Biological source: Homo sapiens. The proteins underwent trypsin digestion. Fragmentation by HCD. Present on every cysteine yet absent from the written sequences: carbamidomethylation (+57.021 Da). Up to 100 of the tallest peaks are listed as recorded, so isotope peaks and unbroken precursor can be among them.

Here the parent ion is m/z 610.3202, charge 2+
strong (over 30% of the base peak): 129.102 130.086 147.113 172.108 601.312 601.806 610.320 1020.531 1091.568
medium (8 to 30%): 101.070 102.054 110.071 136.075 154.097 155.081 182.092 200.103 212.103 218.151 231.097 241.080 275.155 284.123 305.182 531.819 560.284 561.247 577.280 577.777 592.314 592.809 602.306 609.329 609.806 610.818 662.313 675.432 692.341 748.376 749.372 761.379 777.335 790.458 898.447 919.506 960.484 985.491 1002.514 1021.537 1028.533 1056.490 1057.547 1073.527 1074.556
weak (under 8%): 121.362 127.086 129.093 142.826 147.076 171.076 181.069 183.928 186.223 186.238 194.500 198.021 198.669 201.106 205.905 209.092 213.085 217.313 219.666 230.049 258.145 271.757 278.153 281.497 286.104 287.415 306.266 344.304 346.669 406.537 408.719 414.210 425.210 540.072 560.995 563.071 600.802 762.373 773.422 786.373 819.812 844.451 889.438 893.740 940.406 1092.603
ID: QATEDRLTSAK [0.95]
PTMs: none
Chemical formula: C49H86N16O20
Calculated monoisotopic mass: 1218.6204 Da
Precursor error: +4.4 ppm
Matched intensity: 58%
Measured neutral mass: 1218.626 Da
Stretches of unproven order: T3-T8
Annotated peaks: 610.320 prec++ | 601.806 prec-NH3++ | 147.113 y1 | 1020.531 y9 | 129.102 y1-H2O | 601.312 prec-H2O++ | 172.108 a2 | 1091.568 y10 | 130.086 y1-NH3 | 101.070 a1 | 1056.490 b10-NH3 | 200.103 b2 | 602.306 prec-NH3++ 13C | 610.818 prec++ 13C | 1073.527 b10 | 218.151 y2 | 1021.537 y9 13C | 305.182 y3 | 102.054 imm(E) | 182.092 b2-H2O | 231.097 internal TE | 1002.514 y9-H2O | 284.123 b3-NH3 | 773.422 y7-NH3 | 213.085 internal TE-H2O | 201.106 b2 13C